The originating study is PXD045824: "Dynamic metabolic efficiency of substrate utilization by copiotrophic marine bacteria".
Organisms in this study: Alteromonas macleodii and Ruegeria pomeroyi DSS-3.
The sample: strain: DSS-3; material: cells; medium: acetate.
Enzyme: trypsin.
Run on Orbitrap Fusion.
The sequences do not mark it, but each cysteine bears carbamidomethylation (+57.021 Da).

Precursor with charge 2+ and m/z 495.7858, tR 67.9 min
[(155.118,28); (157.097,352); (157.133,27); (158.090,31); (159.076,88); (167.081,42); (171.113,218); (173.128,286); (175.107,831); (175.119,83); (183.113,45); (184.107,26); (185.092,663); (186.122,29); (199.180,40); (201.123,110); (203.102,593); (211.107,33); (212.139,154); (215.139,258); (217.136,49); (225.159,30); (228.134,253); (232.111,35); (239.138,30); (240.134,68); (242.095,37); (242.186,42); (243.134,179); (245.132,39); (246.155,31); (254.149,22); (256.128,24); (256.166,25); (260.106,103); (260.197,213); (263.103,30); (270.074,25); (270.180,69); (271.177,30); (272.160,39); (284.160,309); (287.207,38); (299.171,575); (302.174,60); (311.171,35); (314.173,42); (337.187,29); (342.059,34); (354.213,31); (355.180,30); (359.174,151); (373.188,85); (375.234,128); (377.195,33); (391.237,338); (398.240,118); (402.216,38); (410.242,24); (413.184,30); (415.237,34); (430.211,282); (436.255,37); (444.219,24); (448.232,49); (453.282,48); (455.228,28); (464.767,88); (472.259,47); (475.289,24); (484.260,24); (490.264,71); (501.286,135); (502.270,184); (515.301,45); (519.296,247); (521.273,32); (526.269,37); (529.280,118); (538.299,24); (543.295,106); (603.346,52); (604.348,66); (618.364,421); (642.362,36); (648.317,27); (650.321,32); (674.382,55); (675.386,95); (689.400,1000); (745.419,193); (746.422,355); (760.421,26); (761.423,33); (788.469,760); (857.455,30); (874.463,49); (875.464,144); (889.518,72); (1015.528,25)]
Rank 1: TTVAVQMLK
Match probability: 99%
Theoretical neutral mass: 989.5580 Da
Precursor error: -0.9 ppm
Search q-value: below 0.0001
From protein: Acetyl-coenzyme A carboxylase carboxyl transferase subunit beta (accD, Q5LLV4)
Organism: Ruegeria pomeroyi
Precursor neutral mass: 989.557 Da
Order not shown by the fragments: L8-K9
Fragment ions:
y6 689.400
a2 175.107
y7 788.469
b2-H2O 185.092
b2 203.102
internal AVQ 299.171
y5 618.364
y3 391.237
b3-H2O 284.160
internal TV-CO 173.128
internal AVQM 430.211
internal VQ 228.134
y4 519.296
internal VA 171.113
y2 260.197
y4-NH3 502.270
internal VQM 359.174
y4-H2O 501.286
internal VAVQ 398.240
internal TV 201.123
internal QM 260.106
internal QML 373.188
y8 889.518
internal VAV 270.180
b3 302.174
internal ML-CO 217.136
internal VQML 472.259
internal TV-H2O 183.113
y2-H2O 242.186
internal TVA 272.160
internal ML 245.132
y8-H2O++ 436.255
internal QM-CO 232.111
internal TVA-H2O 254.149
Likely also present: IEAAIDSLR (2+, m/z 494.28): y1 175.119, b2 243.134, b3 314.173, y3 375.234, y4 490.264, y5 603.346, y6 674.382, y7 745.419, y8 874.463